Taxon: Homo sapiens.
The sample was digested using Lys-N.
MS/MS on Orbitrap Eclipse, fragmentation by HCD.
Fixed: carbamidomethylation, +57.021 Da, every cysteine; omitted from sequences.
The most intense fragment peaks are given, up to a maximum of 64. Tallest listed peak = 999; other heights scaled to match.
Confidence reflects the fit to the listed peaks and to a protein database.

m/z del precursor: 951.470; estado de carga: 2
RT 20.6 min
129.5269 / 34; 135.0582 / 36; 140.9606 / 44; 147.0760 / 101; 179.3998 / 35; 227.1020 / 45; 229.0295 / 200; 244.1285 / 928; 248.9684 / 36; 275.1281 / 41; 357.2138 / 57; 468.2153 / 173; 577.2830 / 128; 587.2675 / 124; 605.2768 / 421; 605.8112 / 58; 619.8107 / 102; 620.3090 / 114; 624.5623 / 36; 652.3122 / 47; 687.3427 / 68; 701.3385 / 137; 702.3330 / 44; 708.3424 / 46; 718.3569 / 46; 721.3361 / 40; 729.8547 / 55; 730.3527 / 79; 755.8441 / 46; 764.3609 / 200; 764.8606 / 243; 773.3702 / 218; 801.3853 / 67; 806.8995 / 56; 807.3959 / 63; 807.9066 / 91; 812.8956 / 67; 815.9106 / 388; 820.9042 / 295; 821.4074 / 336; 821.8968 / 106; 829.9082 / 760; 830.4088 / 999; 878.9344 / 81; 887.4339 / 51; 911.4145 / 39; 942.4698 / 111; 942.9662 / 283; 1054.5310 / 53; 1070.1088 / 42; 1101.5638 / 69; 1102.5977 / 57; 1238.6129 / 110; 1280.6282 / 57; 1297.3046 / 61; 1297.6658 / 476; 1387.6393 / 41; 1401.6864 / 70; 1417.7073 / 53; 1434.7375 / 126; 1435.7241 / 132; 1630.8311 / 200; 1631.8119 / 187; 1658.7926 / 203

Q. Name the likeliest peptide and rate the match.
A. KDSHHPARTAHYGSLPQ
Assignment confidence: 99%

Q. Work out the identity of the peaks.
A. {"y1 +Q": 147.0760, "y3 +LP": 357.2138, "y7": 801.3853, "y12": 1297.6658, "y13 +H": 1434.7375, "y16++ +DSH": 887.4339, "b2 +KD": 244.1285, "b4 +SH": 468.2153, "b5 +H": 605.2768, "b6 +P": 702.3330, "b7 +A": 773.3702, "b10 +RTA": 1101.5638, "b11 +H": 1238.6129, "b11++": 619.8107, "b12 +Y": 1401.6864, "b12++": 701.3385, "b13++ +G": 729.8547, "b15 +SL": 1658.7926, "b15++": 829.9082, "y12-NH3": 1280.6282, "y13-NH3": 1417.7073, "b2-NH3": 227.1020, "b5-H2O": 587.2675, "b13-NH3++": 721.3361, "b14-H2O++": 764.3609, "b14-NH3++": 764.8606, "b15-H2O++": 820.9042, "b15-NH3++": 821.4074, "a5": 577.2830, "a15": 1630.8311, "p-H2O++": 942.4698, "p-NH3++": 942.9662, "b11++ iso1": 620.3090, "b13++ iso1": 730.3527, "b15++ iso1": 830.4088}

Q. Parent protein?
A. Myelin basic protein (MBP, P02686), residues 192 to 208.

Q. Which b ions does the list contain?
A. b2, b4, b5, b6, b7, b10, b11, b12, b13 and b15.